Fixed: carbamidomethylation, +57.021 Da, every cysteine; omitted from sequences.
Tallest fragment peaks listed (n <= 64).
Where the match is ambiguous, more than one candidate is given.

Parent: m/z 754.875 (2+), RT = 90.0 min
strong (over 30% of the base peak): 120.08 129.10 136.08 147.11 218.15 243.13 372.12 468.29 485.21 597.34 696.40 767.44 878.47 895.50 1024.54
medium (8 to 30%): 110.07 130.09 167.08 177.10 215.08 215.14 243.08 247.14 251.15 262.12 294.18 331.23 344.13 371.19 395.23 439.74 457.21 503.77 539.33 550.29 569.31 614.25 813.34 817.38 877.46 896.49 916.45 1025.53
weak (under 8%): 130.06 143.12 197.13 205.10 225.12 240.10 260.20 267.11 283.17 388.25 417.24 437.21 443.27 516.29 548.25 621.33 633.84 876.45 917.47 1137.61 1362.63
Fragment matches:
y1	147.11
y2	218.15
y3	331.23
y4	468.29
y5	597.34
y6	696.40
y7	767.44
y8	895.50
y9	1024.54
y10	1137.61
y10++	569.31
y11++	633.84
b2	243.08
b3	372.12
b4	485.21
b5	614.25
b7	813.34
b12	1362.63
y1-H2O	129.10
y1-NH3	130.09
y8-NH3	878.47
y8-NH3++	439.74
y9-H2O++	503.77
a2	215.08
a3	344.13
a4	457.21
int. EL-CO	215.14
int. EL-H2O	225.12
int. EL	243.13
int. HI	251.15
int. EH	267.11
int. LEQ	371.19
int. AVEH	437.21
imm(H)	110.07
Peptide call: [-17.0265]-QMELEQAVEHIAK - 0.99
Modifications: cyclisation to pyroglutamate on the N-terminus | Elemental formula: C65H105N17O22S | Calculated monoisotopic mass: 1507.7341 Da | Intensity explained: 68% | Bonds covered: 11 of 12 | Protein match: Msx2-interacting protein (SPEN, Q96T58) | Taxon: Homo sapiens | Neutral mass: 1507.735 Da

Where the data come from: Species of origin: Homo sapiens. Experimental condition: method: label-free. For digestion, trypsin was used. The technique used to fragment the peptides was HCD.